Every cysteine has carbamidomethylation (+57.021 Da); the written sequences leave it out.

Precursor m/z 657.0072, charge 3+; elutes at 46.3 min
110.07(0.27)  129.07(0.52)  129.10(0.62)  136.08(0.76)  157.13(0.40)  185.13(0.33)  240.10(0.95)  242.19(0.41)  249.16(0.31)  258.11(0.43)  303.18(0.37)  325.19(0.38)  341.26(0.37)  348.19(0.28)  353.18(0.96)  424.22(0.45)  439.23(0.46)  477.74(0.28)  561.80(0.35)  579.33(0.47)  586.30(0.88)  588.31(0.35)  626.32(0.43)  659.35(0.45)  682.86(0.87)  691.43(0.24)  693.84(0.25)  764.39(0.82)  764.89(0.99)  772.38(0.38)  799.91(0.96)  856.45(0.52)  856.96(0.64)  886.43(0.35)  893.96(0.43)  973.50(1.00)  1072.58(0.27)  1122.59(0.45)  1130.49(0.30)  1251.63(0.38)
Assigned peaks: y9 (1122.59); y9++ (561.80); y10 (1251.63); y10++ (626.32); y11++ (682.86); y12++ (764.39); y13++ (799.91); y14++ (856.45); b2 (258.11); b2-H2O (240.10); b3-H2O (353.18); b4-H2O (424.22); Imm-Y (136.08); y12++ M+1 (764.89); y14++ M+1 (856.96)
Top hit: EQLAYLESEEFQ(deam)KILK
How sure: strong, 90%
Chemical formula: C90H141N19O30; Calculated mass: 1968.0092 Da; Precursor error: -4.8 ppm; Matched intensity: 49%; Residues whose order the peaks leave open: E1-Q2, S8-K16

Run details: Organism of origin: Homo sapiens. Protease for the digest: trypsin. For these spectra the fragmentation method was HCD.